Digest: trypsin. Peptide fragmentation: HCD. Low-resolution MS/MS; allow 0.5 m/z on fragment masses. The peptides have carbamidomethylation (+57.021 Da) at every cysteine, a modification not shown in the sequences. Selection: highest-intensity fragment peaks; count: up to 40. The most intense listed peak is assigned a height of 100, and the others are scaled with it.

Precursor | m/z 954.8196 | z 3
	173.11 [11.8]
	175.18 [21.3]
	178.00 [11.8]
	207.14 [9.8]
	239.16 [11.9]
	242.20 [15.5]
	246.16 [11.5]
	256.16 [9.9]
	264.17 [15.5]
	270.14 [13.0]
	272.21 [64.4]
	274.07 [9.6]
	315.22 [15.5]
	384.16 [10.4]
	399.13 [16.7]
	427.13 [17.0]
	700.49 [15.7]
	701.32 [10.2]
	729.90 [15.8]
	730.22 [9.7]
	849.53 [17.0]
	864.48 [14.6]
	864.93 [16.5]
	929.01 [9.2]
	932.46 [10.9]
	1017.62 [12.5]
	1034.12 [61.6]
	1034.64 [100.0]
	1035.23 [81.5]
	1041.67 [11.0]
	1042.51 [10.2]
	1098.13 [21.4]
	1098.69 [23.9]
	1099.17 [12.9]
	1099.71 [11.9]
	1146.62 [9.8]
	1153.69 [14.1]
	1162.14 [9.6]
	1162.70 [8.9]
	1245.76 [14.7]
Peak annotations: 175.18 = y1, 207.14 = b1, 246.16 = b2-18, 264.17 = b2, 399.13 = a3 or b6(2+), 427.13 = b3, 700.49 = y6, 729.90 = y12(2+), 864.93 = y15(2+), 929.01 = y16(2+), 1034.12 = y18(2+), 1041.67 = y9, 1098.13 = y19(2+), 1162.14 = y20(2+)
Peptide call: (carb)-YGYLQKPLEGPDNFRPEDVIEALR
How sure: 0.85
PTMs: carbamylation on the N-terminus; Theoretical neutral mass: 2861.4348 Da; Share of listed intensity explained: 32%; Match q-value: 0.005; Observed mass: 2861.437 Da